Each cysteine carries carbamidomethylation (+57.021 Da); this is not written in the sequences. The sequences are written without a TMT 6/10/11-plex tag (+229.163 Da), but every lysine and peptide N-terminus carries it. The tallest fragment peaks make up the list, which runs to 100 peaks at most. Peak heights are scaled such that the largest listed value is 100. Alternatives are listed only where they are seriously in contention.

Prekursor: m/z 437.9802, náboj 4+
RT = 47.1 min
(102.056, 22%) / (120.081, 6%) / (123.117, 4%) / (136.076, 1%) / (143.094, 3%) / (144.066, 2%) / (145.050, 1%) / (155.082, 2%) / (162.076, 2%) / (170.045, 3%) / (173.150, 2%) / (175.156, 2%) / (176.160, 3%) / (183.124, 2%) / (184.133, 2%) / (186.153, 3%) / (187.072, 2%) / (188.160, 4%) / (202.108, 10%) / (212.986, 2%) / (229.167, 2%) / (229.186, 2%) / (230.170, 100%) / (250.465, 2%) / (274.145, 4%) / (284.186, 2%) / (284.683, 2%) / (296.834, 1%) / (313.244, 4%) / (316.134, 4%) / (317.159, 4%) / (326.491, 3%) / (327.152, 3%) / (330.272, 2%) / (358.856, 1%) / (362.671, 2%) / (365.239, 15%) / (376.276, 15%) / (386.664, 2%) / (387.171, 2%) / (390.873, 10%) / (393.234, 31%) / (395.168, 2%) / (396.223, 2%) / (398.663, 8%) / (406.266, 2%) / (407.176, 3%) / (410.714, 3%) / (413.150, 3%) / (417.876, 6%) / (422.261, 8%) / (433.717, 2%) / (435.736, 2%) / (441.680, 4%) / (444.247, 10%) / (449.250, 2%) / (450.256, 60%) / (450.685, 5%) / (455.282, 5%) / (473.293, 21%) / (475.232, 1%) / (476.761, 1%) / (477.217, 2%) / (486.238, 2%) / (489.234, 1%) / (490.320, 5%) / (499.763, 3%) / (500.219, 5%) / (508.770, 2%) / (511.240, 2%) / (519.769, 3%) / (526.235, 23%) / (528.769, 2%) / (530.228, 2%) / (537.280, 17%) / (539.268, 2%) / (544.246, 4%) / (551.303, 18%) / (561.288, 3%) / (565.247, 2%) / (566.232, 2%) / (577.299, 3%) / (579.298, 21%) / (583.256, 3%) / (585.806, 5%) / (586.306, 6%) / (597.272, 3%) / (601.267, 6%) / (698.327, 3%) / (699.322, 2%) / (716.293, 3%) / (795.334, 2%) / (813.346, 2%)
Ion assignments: 376.276 -> y1; 490.320 -> y2; 508.770 -> y6(2+); 537.280 -> y7(2+); 585.806 -> y8(2+); 393.234 -> b1; 450.256 -> b2; 579.298 -> b3; 473.293 -> y2-NH3; 499.763 -> y6-H2O(2+); 528.769 -> y7-NH3(2+); 577.299 -> y8-NH3(2+); 561.288 -> b3-H2O; 365.239 -> a1; 422.261 -> a2; 551.303 -> a3; 102.056 -> Imm-E; 120.081 -> Imm-F; 136.076 -> Imm-Y; 230.170 -> tag ion; 586.306 -> y8(2+)+i
Match: YGEPGEVFINK with a calcium ion in place of two protons (+37.947 Da) (unlocalised), probable
Species: Mus musculus; Neutral mass: 1747.892 Da

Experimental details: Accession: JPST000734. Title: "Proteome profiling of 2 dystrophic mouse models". The material is from Mus musculus. Digestion protease: trypsin. Instrument: Q Exactive (fragmentation by HCD).